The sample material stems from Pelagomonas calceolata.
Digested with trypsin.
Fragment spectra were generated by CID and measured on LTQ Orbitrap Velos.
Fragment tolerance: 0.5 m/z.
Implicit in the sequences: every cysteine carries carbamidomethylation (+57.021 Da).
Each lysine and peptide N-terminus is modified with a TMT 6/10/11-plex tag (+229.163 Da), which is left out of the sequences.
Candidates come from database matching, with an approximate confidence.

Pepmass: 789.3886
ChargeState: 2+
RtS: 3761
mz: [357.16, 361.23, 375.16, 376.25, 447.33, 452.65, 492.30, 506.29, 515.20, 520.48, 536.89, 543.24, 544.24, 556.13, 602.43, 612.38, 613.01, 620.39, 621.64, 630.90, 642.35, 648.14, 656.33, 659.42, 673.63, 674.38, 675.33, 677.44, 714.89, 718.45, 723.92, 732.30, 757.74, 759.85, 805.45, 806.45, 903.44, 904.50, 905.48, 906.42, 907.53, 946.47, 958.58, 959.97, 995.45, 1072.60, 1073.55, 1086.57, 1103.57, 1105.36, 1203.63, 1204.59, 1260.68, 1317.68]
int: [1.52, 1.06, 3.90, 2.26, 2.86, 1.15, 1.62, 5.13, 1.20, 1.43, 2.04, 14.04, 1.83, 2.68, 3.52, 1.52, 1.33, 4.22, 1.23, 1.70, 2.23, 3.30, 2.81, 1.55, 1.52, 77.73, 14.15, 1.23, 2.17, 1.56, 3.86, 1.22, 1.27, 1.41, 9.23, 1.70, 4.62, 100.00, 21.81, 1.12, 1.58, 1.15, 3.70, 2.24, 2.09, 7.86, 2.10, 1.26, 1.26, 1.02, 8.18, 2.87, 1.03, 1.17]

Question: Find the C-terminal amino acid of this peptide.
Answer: That is leucine or isoleucine (L/I).

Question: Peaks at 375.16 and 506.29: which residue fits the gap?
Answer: For a gap of 131.13, the match is methionine (M), with residue mass 131.04.

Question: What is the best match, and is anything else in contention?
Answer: MMGAGQVPAMGGEL (prob. 0.99)

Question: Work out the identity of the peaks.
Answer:
- 904.50: b7
- 674.38: y7
- 905.48: b7 13C
- 675.33: y7 13C
- 805.45: b6
- 1203.63: b10
- 1072.60: b9
- 506.29: y5
- 620.39: b4
- 375.16: y4
- 958.58: y10
- 602.43: b4-H2O
- 1204.59: b10 13C
- 656.33: y7-H2O
- 1073.55: b9 13C
- 806.45: b6 13C
- 1317.68: b12
- 1260.68: b11

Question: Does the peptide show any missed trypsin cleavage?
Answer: Missed sites: 0.

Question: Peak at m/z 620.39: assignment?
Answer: That peak, m/z 620.39, is b4: the first 4 residues (MMGA), charge 1+.

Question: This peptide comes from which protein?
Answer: STI1 domain-containing protein (PECAL_3P21020, A0A8J2SHT3), residues 233 to 246.